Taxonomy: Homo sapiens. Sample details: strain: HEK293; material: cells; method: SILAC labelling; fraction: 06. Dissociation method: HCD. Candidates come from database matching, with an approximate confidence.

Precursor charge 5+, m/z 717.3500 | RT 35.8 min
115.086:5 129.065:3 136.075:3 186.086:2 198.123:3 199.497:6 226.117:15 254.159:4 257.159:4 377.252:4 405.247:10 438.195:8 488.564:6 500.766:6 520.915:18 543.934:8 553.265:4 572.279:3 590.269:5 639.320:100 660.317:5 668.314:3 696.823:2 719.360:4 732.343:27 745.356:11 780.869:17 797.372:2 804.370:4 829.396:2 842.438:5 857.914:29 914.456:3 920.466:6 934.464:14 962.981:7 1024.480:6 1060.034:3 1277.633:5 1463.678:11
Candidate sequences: {"AGGVSGTHHPRPGHDPPPLPQPDPRPSPPRPDVC(cam) isolated at M+1": "90%"}
Mods: carbamidomethylation on C34 | Molecular formula: C155H237N51O46S | Calculated monoisotopic mass: 3580.7495 Da | Explained intensity: 83% | Source protein: Microtubule-associated protein 1A (MAP1A, P78559) | Protein positions: 2545-2578 | Organism: Homo sapiens | Order taken from the database: A1-G2, V4-H9, P10-D15, P20-Q21, P22-D23, P24-R25, P26-C34
Ions assigned: b2 at 129.065; b3 at 186.086; internal PQ-CO at 198.123; internal PQ at 226.117; internal PR at 254.159; internal PPPL at 405.247; internal PQPD at 438.195; b15+++ at 488.564; b16+++ at 520.915; b17+++ at 553.265; y15+++ at 572.279; y11++ at 639.320; internal PRPGHD at 660.317; b15++ at 732.343; y13++ at 745.356; b16++ at 780.869; b9 at 804.370; b17++ at 829.396; y15++ at 857.914; y16++ at 914.456; b19++ at 934.464; y17++ at 962.981; y9 at 1024.480; y19++ at 1060.034; y11 at 1277.633; b15 at 1463.678